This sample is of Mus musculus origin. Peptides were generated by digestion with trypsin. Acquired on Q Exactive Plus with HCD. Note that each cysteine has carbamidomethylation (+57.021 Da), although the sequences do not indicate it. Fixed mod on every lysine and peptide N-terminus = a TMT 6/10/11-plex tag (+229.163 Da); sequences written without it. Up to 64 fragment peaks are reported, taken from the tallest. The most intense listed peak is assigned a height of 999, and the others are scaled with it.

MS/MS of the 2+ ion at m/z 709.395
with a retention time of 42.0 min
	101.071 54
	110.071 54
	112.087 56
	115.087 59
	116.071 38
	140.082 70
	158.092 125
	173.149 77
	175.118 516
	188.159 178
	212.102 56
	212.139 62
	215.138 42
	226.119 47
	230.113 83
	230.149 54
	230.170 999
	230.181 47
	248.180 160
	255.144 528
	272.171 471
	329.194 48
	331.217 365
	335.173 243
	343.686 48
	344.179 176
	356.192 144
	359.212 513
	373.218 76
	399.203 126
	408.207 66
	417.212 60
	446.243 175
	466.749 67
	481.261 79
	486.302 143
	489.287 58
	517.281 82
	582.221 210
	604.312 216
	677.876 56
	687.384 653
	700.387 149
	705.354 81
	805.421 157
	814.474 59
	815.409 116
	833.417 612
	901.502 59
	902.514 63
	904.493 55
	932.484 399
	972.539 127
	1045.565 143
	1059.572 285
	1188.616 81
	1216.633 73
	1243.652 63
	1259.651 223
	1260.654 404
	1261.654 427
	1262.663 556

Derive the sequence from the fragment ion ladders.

Precursor at m/z 709.395 and 2+, hence neutral mass 1416.775 Da.

The y-ion series, read from the C-terminus, with a start of 19.018 (water plus a proton):
y1 175.118: +156.100 = R
y2 272.171: +97.053 = P
y3 373.218: +101.047 = T
y4 486.302: +113.084 = L/I
y 814.474: +328.172 = residues not identified by this step
y 901.502: +87.028 = S
y 972.539: +71.037 = A
y 1059.572: +87.033 = S
End of the y ladder to MH+: 358.21 = E with the terminal +229.16

b ladder, read from the N-terminal end, beginning with a proton (1.007):
b1 359.212: +358.205 = E with the terminal +229.16
b2 446.243: +87.031 = S
b3 517.281: +71.038 = A
b4 604.312: +87.031 = S
b5 705.354: +101.042 = T
b6 833.417: +128.063 = Q
b7 932.484: +99.067 = V
b8 1045.565: +113.081 = L/I
From the final b ion to the whole peptide (MH+ minus water): 354.21 = residues not identified by this step

Matched peptide: ESASTQVITPR. Calculated mass: 1416.778 Da. Note that the steps do not separate L from I.

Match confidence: secure
Peak assignments: 230.170 cleaved tag | 833.417 b6 | 255.144 y2-17 | 175.118 y1 | 359.212 b1 | 272.171 y2 | 932.484 b7 | 331.217 a1 | 1059.572 y10 | 604.312 b4 | 446.243 b2 | 805.421 a6 | 700.387 parent-18^2 | 356.192 y3-17 | 486.302 y4 | 1045.565 b8 | 972.539 y9 | 158.092 y1-17 | 815.409 b6-18 | 230.113 internal-TQ | 517.281 b3 | 705.354 b5 | 373.218 y3 | 901.502 y8 | 814.474 y7 | 489.287 a3 | 212.102 internal-TQ-18 | 112.087 imm. R-17 | 904.493 a7 | 101.071 imm. Q | 215.138 internal-IT